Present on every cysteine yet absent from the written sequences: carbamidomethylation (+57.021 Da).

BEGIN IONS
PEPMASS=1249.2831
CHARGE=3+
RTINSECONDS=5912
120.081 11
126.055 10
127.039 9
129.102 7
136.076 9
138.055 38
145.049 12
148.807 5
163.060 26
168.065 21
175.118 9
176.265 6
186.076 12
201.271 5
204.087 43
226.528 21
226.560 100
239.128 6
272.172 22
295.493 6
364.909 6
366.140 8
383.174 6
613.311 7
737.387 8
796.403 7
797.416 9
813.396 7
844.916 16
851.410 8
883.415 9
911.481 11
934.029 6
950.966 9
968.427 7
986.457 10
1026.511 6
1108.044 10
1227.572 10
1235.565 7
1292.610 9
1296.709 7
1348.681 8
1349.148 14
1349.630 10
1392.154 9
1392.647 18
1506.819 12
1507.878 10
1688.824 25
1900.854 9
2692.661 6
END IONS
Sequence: YGIFQQLISPEGAQLEAPDPWLEHDNPWELPR 90%
Formula: C173H249N43O51 | Explained intensity: 26% | Bond coverage: 10 of 31 | Precursor neutral mass: 3744.827 Da | Residues the ladder does not order: Y1-I8, S9-E16, P18-D19, P20-L22, E23-H24, P27-L30
Marked peaks: imm F = 120.08; imm Y = 136.08; y1 = 175.12; y2 = 272.17; y6 = 797.42; y13++ = 844.92; y7 = 911.48; y15++ = 950.97; y16++ = 986.46; y8 = 1026.51; y10 = 1292.61; y24++ = 1392.15; y24++ iso1 = 1392.65; y13 = 1688.82

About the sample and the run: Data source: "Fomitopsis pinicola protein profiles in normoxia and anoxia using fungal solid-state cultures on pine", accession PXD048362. Species of origin: Fomitopsis pinicola. The digest was prepared with trypsin. Which instrument? Orbitrap Exploris 480.